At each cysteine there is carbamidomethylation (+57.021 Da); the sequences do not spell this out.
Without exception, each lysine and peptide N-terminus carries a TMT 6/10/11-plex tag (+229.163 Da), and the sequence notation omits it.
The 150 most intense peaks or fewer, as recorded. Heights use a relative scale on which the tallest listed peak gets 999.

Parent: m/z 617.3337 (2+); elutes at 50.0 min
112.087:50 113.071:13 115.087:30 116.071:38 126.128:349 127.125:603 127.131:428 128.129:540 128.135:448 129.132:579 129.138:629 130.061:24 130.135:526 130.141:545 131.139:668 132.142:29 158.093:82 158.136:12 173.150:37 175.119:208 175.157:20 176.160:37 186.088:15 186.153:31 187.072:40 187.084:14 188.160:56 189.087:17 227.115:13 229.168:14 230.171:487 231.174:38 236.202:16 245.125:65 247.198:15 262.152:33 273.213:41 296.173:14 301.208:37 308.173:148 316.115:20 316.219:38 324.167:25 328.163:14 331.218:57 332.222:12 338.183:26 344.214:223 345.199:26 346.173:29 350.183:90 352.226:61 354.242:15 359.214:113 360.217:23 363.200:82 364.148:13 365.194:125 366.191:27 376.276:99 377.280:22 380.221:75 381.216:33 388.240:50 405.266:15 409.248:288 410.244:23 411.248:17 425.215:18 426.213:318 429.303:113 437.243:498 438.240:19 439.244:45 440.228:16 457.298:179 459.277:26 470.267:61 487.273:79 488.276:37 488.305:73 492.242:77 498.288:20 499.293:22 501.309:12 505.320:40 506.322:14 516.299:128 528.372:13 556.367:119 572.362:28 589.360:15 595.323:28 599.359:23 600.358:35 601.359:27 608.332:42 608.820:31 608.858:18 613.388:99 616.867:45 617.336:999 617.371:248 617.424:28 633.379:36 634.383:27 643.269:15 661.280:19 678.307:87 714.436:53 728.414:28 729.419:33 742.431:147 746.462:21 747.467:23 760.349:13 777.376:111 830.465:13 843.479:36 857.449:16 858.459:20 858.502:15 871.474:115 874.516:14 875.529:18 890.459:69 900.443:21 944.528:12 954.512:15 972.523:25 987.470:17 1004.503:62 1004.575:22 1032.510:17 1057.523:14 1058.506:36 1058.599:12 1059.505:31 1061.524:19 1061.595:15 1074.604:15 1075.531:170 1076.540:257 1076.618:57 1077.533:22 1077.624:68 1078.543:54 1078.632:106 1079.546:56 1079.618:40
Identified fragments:
m/z 617.34: prec(2+)
m/z 131.14: reporter
m/z 129.14: reporter
m/z 127.13: reporter
m/z 129.13: reporter
m/z 130.14: reporter
m/z 128.13: reporter
m/z 130.14: reporter
m/z 230.17: whole tag
m/z 128.14: reporter
m/z 127.13: reporter
m/z 126.13: reporter
m/z 344.21: b1
m/z 175.12: y1
m/z 457.30: b2
m/z 742.43: b5
m/z 556.37: b3
m/z 871.47: b6
m/z 429.30: a2
m/z 777.38: y7
m/z 613.39: b4
m/z 678.31: y6
m/z 158.09: y1-NH3
m/z 363.20: y3
m/z 492.24: y4
m/z 890.46: y8
m/z 245.13: y2-NH3
m/z 714.44: a5
m/z 112.09: Imm-R-NH3
m/z 608.33: prec-H2O(2+)
m/z 231.17: whole tag 13C
m/z 316.22: a1
m/z 843.48: a6
m/z 262.15: y2
m/z 608.82: prec-NH3(2+)
m/z 132.14: reporter 13C
m/z 346.17: y3-NH3
m/z 972.52: b7
m/z 316.12: GEE internal
m/z 661.28: y6-NH3
m/z 954.51: b7-H2O
m/z 528.37: a3
m/z 760.35: y7-NH3
m/z 944.53: a7
First choice: NIVGEETSR
Assignment confidence: very high
Precursor error: -2.9 ppm | Share of listed intensity explained: 63% | Cleavages seen: 8 of 8 | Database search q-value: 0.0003 | From protein: Mannose-6-phosphate isomerase (PMI40, P29952) | Taxon: Saccharomyces cerevisiae | Observed mass: 1232.653 Da | Residues whose order the peaks leave open: none

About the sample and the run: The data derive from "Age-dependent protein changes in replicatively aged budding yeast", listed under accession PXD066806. The origin of the sample is Saccharomyces cerevisiae. Sample details: strain: BY4743 (diploid); material: isolated nuclei. Cleavage enzyme: trypsin. The instrument used was Q Exactive.